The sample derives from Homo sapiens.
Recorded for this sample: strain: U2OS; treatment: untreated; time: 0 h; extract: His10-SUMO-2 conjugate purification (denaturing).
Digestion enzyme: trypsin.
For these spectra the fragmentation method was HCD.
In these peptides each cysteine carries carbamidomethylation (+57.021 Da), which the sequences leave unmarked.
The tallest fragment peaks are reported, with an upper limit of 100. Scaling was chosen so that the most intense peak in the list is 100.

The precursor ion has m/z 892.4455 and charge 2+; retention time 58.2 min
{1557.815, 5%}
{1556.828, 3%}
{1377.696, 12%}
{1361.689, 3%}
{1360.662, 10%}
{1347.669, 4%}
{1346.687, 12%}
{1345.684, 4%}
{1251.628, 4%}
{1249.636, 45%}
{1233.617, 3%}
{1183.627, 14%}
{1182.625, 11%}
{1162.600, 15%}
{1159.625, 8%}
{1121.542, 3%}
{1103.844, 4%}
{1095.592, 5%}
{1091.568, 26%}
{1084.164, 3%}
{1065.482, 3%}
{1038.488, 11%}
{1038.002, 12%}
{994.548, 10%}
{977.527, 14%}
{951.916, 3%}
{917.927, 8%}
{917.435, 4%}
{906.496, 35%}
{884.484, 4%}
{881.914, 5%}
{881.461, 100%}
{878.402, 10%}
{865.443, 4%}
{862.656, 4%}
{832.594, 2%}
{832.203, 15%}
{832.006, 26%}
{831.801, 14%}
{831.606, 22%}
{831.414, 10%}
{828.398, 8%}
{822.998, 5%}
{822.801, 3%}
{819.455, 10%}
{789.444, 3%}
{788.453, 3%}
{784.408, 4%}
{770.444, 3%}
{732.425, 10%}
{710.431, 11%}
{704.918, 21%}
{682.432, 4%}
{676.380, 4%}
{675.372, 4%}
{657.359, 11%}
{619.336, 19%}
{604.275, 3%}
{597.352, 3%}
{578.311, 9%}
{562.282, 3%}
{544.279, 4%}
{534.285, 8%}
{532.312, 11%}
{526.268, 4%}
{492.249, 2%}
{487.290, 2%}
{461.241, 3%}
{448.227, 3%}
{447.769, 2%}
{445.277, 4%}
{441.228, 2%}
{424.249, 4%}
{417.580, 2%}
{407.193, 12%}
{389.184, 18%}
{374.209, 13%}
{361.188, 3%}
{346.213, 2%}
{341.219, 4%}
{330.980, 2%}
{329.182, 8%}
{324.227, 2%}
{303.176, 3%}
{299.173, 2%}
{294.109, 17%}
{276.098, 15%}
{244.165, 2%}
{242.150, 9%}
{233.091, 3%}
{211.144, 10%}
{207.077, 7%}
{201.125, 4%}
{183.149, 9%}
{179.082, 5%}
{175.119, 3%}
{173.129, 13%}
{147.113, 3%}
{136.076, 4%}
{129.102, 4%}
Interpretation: [+43.0058]-YSLQSANASSLSSGQLK [high]
Elemental formula: C74H122N22O29; Matched intensity: 36%; From protein: Activity-dependent neuroprotector homeobox protein (ADNP, Q9H2P0); Protein positions: 392-408; Taxon: Homo sapiens; Observed mass: 1782.876 Da; Residues the ladder does not order: G14-L16
Peaks accounted for: 147.113 -> y1, 445.277 -> y4, 532.312 -> y5, 619.336 -> y6, 732.425 -> y7, 819.455 -> y8, 906.496 -> y9, 977.527 -> y10, 1091.568 -> y11, 1162.600 -> y12, 1249.636 -> y13, 1377.696 -> y14, 207.077 -> b1, 294.109 -> b2, 407.193 -> b3, 878.402 -> b8, 129.102 -> y1-18, 1360.662 -> y14-17, 276.098 -> b2-18, 389.184 -> b3-18, 604.275 -> b5-18, 179.082 -> a1, 299.173 -> int. GQL, 329.182 -> int. SLQ, 136.076 -> imm Y